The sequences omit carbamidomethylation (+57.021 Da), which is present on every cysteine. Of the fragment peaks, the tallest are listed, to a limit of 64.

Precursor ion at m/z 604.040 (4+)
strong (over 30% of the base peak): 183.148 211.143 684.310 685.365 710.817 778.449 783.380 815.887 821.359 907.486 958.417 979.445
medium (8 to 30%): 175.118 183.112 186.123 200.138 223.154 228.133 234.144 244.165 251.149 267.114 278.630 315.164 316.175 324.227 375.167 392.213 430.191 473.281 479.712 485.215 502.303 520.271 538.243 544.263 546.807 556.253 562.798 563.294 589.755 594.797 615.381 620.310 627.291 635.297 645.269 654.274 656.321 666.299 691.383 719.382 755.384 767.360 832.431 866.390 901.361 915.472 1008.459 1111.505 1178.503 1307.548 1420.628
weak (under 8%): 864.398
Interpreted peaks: {"y2": 234.144, "y4": 392.213, "y5": 520.271, "y6": 635.297, "y8": 821.359, "y9": 958.417, "y9++": 479.712, "y11": 1178.503, "y11++": 589.755, "y12": 1307.548, "y12++": 654.274, "y13": 1420.628, "y13++": 710.817, "y14++": 767.360, "y15++": 815.887, "y15+++": 544.263, "b2": 251.149, "b4": 485.215, "b5": 556.253, "b5++": 278.630, "b6": 627.291, "b7": 684.310, "b8": 783.380, "y12-H2O++": 645.269, "b5-H2O": 538.243, "b6-CH4SO": 563.294, "b7-CH4SO": 620.310, "b7-H2O": 666.299, "b8-CH4SO": 719.382, "a2": 223.154, "a8": 755.384, "internal PI-CO": 183.148, "internal PI": 211.143, "internal AGV": 228.133, "internal PII": 324.227}
Sequence: HIM(+15.99)SAAGVPIIEGYHGEDQSASK (0.99)
Modifications: oxidation on M3 | Chemical formula: C103H161N29O36S | Monoisotopic mass: 2412.1380 Da | Share of listed intensity explained: 60% | Bonds covered: 16 of 22 | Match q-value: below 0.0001 | Protein's organism: Mytilus edulis | Measured neutral mass: 2412.131 Da

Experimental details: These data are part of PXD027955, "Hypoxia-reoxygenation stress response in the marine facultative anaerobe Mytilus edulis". This sample is of Mytilus edulis origin. Conditions of this sample: material: digestive gland mitochondria; extract: phosphoprotein enrichment; treatment: hypoxia-reoxygenation (10 min anoxia, 15 min reoxygenation). Protease used: trypsin. Run on Q Exactive.